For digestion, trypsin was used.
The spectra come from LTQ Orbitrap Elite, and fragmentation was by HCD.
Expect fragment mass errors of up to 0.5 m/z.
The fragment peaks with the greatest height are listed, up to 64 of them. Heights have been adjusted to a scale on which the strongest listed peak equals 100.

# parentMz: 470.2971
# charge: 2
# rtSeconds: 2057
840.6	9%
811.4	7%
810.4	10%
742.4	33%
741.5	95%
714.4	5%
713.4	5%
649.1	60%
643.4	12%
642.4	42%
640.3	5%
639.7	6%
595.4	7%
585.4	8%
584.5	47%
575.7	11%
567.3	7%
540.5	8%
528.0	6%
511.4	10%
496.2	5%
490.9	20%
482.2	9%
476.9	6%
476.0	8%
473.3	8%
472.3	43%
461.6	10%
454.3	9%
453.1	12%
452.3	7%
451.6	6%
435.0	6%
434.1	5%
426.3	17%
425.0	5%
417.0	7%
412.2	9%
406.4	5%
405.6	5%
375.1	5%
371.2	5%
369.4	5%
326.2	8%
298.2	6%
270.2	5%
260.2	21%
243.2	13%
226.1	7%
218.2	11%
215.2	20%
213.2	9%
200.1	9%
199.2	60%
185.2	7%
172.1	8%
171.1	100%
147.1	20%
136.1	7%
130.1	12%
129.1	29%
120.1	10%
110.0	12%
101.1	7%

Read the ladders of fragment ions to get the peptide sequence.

With a charge of 2+, the precursor at m/z 470.2971 amounts to 938.580 Da as a neutral molecule.

y ions read from the C-terminal end; the starting point is water plus a proton (19.018):
y1 147.1: +128.1 = K/Q
y2 260.2: +113.1 = L/I
y3 375.1: +114.9 = D
y4 472.3: +97.2 = P
y5 585.4: +113.1 = L/I
y6 642.4: +57.0 = G
y7 741.5: +99.1 = V
y8 840.6: +99.1 = V
Beyond the last y ion, up to the whole peptide (MH+): 99.0 = V

b ions, from the N-terminus, starting at a proton (1.007):
b2 199.2: +198.2 = a gap that could be P + T, or V + V
b3 298.2: +99.0 = V

The peptide matched here is VVVGLPDIK; its mass is calculated as 938.580 Da. Caveat: nothing in these steps tells L from I or K from Q.

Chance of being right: 0.99
Peak labels: 129.1 -> y1-H2O, 147.1 -> y1, 171.1 -> a2, 199.2 -> b2, 243.2 -> y2-NH3, 260.2 -> y2, 270.2 -> a3, 298.2 -> b3, 371.2 -> y7++, 375.1 -> y3, 461.6 -> prec-H2O++, 472.3 -> y4, 473.3 -> y4 isotope, 567.3 -> y5-H2O, 585.4 -> y5, 642.4 -> y6, 643.4 -> y6 isotope, 741.5 -> y7, 742.4 -> y7 isotope, 840.6 -> y8